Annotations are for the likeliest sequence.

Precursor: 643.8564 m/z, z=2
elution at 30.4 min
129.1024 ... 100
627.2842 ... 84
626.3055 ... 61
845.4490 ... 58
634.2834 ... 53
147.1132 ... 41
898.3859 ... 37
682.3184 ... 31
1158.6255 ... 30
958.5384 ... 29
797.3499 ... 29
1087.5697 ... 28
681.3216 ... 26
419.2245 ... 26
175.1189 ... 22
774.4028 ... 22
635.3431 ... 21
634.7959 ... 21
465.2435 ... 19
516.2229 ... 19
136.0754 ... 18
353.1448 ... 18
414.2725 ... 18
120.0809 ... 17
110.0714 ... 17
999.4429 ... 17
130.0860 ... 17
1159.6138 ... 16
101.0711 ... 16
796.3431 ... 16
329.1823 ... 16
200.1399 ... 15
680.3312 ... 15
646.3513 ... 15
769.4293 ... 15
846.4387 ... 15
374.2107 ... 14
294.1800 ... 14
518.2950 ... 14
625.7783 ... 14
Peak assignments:
101.0711	imm. Q
129.1024	y1-H2O
130.0860	y1-NH3
147.1132	y1
200.1399	b2
329.1823	b3
419.2245	y4
518.2950	y5
635.3431	parent-NH3^2+
646.3513	y6
769.4293	b7
774.4028	y7
845.4490	y8
958.5384	y9
1087.5697	y10
1158.6255	y11
Suggested sequence: KAEIAQQVSNAK
Match probability: 0.99
Modified residues: none; Monoisotopic mass: 1285.6990 Da; Precursor error: -0.6 ppm

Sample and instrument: Taxonomy: Segatella baroniae B14. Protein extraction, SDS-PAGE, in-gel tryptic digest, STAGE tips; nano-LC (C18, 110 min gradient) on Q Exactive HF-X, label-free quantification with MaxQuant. Sample details: strain: B14; material: cells; medium: M2-B. Digestion of the proteins employed trypsin. Dissociation method: HCD.